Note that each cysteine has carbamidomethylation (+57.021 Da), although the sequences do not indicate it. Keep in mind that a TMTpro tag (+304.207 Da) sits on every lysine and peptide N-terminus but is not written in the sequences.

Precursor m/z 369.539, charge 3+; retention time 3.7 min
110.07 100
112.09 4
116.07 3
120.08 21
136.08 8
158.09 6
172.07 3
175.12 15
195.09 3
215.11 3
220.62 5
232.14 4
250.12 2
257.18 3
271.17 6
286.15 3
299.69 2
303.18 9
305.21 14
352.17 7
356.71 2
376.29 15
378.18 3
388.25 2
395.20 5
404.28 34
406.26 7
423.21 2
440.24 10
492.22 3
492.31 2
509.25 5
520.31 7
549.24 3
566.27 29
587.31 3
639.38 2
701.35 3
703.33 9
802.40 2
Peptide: VHGNYGR (confidence 99%)
Modifications: only the fixed ones
Matched intensity: 77%
Cleavages seen: 6 of 6
Observed mass: 1105.595 Da
Order taken from the database: none
Peak annotations:
  175.12 y1
  232.14 y2
  395.20 y3
  509.25 y4
  566.27 y5
  703.33 y6
  352.17 y6²⁺
  404.28 b1
  271.17 b2²⁺
  299.69 b3²⁺
  356.71 b4²⁺
  158.09 y1-NH3
  215.11 y2-NH3
  378.18 y3-NH3
  492.22 y4-NH3
  549.24 y5-NH3
  376.29 a1
  172.07 int(GN)
  195.09 int(HG)
  110.07 immonium H
  112.09 immonium R-NH3
  136.08 immonium Y
  305.21 cleaved tag

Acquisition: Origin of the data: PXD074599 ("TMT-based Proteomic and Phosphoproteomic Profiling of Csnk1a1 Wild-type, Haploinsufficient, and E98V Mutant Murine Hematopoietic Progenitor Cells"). Sample: Mus musculus. The study profiles the proteome and phosphoproteome of murine hematopoietic progenitor cells carrying different Csnk1a1 genotypes: wild type, heterozygous floxed, Cre-excised haploinsufficient (modelling del(5q) MDS) and the E98V point mutant. All genotypes were multiplexed with TMTpro 16-plex labelling, and the pooled peptides were high-pH fractionated, with phosphopeptides enriched for the phosphoproteome. The sample: material: hematopoietic progenitor cells; extract: total proteome; mixed genotypes: Csnk1a1 wild type, heterozygous floxed, haploinsufficient, E98V mutant; fraction: 28. The peptides come from proteins digested with trypsin. Instrument = Orbitrap Exploris 480; fragmentation = HCD.